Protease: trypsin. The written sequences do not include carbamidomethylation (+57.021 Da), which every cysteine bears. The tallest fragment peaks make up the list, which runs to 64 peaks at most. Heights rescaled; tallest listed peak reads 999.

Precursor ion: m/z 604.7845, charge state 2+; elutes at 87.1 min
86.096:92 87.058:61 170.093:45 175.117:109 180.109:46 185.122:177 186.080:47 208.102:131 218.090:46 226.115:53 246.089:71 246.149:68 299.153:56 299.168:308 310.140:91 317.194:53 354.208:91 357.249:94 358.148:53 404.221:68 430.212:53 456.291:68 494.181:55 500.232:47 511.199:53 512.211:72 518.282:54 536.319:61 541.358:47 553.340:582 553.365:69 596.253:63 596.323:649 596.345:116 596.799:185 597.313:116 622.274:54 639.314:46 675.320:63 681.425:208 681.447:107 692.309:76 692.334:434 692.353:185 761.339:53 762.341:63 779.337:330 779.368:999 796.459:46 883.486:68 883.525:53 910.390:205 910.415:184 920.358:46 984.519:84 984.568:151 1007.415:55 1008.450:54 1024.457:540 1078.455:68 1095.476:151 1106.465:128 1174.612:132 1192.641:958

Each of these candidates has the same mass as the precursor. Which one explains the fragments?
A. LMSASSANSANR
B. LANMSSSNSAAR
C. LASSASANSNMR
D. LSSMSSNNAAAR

B. Matching the b and y ions to the spectrum gives 3 for A, 10 for B, 5 for C and 4 for D.

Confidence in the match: 99%
Fragment matches:
175.117: y1
317.194: y3
404.221: y4
692.334: y7
779.368: y8
910.415: y9
1024.457: y10
1095.476: y11
299.168: b3
430.212: b4
761.339: y8-18
762.341: y8-17
1007.415: y10-17
1078.455: y11-17
86.096: immonium L/I